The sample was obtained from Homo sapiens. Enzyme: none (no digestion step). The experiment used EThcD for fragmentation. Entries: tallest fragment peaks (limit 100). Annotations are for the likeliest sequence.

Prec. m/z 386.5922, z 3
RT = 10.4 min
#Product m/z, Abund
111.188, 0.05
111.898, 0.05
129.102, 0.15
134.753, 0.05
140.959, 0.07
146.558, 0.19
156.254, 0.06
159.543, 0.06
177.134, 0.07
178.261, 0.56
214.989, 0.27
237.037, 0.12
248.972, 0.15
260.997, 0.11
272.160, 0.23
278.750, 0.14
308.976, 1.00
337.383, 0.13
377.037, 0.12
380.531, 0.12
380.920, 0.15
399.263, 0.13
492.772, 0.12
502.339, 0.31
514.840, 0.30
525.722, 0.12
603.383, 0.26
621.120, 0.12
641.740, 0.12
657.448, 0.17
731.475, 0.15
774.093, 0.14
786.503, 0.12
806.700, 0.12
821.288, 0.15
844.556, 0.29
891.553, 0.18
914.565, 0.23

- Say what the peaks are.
  657.448 [z6]; 914.565 [z8]; 502.339 [c4]; 603.383 [c5]; 731.475 [c6]; 844.556 [c7]; 514.840 [c9²⁺]; 129.102 [y1-H2O]; 380.920 [precursor-NH3³⁺]

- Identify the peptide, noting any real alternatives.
  #1 KVKETKILAK [secure, 99%]

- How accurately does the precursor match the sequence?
  Computed m/z 386.5921, giving +0.4 ppm error.

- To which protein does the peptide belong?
  Serum response factor-binding protein 1 (SRFBP1, Q8NEF9), residues 169 to 178.